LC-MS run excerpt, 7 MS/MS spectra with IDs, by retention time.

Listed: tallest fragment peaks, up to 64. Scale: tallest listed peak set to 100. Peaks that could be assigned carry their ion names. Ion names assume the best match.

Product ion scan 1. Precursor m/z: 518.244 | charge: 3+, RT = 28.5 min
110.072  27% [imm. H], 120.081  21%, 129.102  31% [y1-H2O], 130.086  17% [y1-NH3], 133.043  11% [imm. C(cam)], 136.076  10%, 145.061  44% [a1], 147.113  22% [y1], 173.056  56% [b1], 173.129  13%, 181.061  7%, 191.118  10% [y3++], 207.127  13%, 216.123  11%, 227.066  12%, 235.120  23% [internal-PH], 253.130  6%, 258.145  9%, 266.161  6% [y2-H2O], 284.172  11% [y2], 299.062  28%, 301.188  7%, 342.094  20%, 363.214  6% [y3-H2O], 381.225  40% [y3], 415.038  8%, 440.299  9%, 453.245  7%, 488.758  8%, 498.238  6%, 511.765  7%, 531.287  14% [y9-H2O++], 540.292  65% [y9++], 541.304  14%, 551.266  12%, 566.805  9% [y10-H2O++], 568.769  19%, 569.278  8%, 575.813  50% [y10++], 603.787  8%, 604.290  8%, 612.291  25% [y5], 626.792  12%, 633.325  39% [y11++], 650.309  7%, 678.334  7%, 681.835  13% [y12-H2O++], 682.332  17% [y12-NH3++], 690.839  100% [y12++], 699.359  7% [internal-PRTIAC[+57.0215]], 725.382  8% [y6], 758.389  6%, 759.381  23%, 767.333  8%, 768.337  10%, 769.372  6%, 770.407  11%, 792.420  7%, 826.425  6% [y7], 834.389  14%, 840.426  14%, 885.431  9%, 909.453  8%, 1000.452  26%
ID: [+43.0058]-EDDAPRTIAC[+57.0215]PHK - 99%
Bonds covered: 10 of 12; Source protein: Transcriptional repressor protein YY1 (YY1, P25490)

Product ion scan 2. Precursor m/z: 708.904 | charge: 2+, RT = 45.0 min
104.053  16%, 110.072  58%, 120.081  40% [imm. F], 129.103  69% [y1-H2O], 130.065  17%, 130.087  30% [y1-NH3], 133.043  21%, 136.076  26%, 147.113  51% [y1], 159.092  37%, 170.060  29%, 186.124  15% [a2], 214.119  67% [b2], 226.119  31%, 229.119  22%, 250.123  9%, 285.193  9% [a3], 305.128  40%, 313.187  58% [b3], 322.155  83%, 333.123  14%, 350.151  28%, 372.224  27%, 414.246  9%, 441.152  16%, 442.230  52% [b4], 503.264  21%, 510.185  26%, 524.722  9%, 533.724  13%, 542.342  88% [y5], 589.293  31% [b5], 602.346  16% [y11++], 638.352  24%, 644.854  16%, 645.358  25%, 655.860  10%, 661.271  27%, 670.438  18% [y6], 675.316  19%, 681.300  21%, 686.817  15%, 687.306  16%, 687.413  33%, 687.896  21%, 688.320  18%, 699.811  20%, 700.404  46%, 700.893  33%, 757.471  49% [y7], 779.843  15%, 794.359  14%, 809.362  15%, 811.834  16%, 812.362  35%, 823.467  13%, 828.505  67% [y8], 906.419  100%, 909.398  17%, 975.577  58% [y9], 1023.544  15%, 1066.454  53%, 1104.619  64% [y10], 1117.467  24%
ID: [+43.0058]-GIVEFASKPAARK - 99%
Bonds covered: 8 of 12; Source protein: Splicing factor, proline- and glutamine-rich (SFPQ, P23246)
Further peaks fit a co-eluting peptide: WYC[+57.0215]PQC[+57.0215]TAAMK [z=2] - 350.151 is b2 | 510.185 is b3 | 809.362 is y7 | 906.419 is y8 | 1066.454 is y9

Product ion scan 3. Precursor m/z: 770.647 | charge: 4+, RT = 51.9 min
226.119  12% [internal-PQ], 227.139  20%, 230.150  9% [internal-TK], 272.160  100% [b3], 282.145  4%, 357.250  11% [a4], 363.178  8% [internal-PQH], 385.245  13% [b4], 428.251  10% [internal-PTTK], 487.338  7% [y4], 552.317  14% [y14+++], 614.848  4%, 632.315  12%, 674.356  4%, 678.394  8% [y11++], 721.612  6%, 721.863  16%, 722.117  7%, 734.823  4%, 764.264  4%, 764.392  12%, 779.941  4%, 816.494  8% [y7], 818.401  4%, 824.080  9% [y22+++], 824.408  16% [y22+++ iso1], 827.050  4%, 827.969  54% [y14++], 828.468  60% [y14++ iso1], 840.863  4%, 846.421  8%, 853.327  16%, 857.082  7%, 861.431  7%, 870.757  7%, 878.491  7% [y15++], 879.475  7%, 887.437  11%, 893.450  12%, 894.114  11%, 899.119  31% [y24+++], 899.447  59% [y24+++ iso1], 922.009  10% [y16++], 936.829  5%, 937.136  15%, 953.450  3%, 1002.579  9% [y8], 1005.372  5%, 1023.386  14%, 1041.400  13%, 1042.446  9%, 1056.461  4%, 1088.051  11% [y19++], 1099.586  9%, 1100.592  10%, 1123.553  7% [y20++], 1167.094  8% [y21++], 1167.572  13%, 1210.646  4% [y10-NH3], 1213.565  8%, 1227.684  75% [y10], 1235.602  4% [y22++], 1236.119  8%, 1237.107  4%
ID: SALIPQHSAGC[+57.0215]DSTPTTKPQWSLELARK - 99%
Bonds covered: 14 of 27; Source protein: Transcription initiation factor TFIID subunit 2 (TAF2, Q6P1X5)

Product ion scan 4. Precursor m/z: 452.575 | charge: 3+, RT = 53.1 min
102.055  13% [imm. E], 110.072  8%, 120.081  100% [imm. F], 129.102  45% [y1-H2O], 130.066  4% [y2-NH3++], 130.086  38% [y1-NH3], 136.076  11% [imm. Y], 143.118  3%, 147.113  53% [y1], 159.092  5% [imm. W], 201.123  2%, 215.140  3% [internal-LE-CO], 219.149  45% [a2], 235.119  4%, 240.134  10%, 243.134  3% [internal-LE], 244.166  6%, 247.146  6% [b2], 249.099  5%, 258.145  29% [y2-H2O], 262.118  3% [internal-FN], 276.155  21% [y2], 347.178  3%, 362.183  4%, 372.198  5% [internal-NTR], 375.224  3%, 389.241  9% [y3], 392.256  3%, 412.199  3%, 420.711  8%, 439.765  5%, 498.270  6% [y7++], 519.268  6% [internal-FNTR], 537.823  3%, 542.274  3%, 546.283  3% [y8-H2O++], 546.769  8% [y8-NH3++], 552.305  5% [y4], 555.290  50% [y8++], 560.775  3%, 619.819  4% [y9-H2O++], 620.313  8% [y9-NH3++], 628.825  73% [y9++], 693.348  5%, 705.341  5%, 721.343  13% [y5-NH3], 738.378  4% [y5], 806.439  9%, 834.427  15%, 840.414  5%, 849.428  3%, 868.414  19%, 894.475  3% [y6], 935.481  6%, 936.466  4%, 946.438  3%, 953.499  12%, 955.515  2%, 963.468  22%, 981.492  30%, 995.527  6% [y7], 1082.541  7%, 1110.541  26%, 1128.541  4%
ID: VFNTRWYLEK - 99%
Bonds covered: 9 of 9; Source protein: Zinc finger protein 652 (ZNF652, Q9Y2D9)

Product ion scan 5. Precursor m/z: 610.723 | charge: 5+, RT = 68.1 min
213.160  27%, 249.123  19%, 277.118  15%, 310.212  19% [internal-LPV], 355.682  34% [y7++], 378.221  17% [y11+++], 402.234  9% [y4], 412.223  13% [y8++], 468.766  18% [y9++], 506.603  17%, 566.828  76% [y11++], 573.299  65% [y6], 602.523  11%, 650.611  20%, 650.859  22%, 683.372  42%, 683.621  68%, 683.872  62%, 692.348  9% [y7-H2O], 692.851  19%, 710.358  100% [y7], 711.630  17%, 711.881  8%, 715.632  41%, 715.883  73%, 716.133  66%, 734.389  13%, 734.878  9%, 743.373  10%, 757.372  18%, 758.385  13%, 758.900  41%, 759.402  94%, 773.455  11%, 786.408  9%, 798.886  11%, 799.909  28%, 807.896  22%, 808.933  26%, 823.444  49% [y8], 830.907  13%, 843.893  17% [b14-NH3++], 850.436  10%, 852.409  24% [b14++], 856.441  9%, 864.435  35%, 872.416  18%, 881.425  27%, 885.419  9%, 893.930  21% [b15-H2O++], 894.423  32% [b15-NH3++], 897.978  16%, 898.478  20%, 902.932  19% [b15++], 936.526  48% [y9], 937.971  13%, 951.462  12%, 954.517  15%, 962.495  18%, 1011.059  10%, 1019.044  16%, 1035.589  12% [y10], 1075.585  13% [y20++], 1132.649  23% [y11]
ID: [+43.0058]-FEMGHVRARNLAYDTLPVLIHGNGPTK - 90%
Bonds covered: 10 of 26; Source protein: Procollagen-lysine,2-oxoglutarate 5-dioxygenase 1 (PLOD1, Q02809)

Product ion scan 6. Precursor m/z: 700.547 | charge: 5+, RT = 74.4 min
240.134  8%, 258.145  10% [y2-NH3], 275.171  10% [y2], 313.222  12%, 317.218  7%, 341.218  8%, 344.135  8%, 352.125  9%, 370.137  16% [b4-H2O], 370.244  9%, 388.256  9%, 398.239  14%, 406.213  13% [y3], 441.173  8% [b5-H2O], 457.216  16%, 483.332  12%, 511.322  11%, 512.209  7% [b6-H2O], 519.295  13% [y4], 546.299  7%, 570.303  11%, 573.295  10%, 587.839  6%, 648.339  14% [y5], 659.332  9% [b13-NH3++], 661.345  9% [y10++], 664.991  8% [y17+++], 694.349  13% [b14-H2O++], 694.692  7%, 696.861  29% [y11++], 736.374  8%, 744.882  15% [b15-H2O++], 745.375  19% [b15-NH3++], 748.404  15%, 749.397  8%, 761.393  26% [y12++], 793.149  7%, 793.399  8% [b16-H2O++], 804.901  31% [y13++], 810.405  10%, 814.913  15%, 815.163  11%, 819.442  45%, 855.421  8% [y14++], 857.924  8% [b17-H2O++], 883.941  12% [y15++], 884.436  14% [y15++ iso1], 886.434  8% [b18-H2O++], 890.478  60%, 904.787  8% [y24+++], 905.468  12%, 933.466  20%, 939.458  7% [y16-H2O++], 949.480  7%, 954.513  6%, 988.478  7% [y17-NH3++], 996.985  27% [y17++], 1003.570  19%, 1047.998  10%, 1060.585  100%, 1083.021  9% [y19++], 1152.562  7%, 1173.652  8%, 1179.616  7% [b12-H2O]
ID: ENSGAAEKPVTIHATPEGTSEAC[+57.0215]RMILEIMQK - 90%
Bonds covered: 13 of 31; Source protein: Insulin-like growth factor 2 mRNA-binding protein 2 (IGF2BP2, Q9Y6M1)

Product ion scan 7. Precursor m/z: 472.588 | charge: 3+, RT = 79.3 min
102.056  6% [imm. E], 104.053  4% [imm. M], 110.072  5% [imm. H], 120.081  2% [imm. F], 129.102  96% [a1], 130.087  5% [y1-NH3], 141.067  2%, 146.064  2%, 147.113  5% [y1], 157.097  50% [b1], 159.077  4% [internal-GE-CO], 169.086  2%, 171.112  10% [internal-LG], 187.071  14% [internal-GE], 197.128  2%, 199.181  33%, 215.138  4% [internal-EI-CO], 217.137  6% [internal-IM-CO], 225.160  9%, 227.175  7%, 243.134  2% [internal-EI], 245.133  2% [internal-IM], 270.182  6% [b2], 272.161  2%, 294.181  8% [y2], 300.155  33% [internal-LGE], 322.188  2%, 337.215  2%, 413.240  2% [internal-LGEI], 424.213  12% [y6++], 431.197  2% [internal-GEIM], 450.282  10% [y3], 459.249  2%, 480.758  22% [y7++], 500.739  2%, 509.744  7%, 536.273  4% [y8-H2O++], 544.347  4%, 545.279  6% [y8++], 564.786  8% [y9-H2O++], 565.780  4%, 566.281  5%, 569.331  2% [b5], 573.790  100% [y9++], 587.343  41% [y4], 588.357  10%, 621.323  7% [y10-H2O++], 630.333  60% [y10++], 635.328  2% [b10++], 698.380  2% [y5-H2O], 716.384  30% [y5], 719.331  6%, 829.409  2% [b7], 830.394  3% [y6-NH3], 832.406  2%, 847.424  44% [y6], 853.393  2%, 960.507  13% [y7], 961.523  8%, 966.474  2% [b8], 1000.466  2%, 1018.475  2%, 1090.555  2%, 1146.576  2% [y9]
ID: [+43.0058]-LLGEIMEHRFK - 99%
Bonds covered: 10 of 10; Source protein: Structural maintenance of chromosomes protein 6 (SMC6, Q96SB8)

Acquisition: This sample is of Homo sapiens origin. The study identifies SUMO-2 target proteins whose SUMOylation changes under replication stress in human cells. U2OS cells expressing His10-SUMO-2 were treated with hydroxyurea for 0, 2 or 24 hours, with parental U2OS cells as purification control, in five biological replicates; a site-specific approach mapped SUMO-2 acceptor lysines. The proteins were cleaved with trypsin. Ion dissociation was performed by HCD.